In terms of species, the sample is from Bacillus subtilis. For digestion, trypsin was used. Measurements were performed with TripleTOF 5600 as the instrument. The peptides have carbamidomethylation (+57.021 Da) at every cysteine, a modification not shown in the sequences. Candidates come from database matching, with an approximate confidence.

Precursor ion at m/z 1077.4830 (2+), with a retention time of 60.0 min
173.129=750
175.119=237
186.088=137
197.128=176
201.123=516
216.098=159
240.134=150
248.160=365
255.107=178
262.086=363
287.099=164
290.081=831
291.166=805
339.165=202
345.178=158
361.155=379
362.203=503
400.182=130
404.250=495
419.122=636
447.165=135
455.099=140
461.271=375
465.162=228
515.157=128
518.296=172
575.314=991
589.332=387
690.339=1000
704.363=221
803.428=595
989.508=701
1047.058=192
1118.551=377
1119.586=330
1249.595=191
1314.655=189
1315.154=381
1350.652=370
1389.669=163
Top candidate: TVCEENATMEWIDGNIGSK, high
Modifications: only the fixed ones | Molecular formula: C89H140N24O34S2 | Calculated mass: 2152.9405 Da | Mass error: +5.1 ppm | Matched intensity: 66% | Observed mass: 2152.951 Da | Residues the ladder does not order: T1-V2, E4-A7, G17-K19
Assignments:
| m/z | ion |
|---|---|
| 690.339 | y7 |
| 575.314 | y6 |
| 290.081 | CE internal |
| 291.166 | y3 |
| 173.129 | a2 |
| 989.508 | y9 |
| 419.122 | CEE internal |
| 803.428 | y8 |
| 201.123 | b2 |
| 404.250 | y4 |
| 361.155 | b3 |
| 1118.551 | y10 |
| 1350.652 | y12 |
| 262.086 | CE-CO internal |
| 1249.595 | y11 |
| 518.296 | y5 |
| 287.099 | DGN internal |
| 186.088 | NA internal |
| 400.182 | IDGN internal |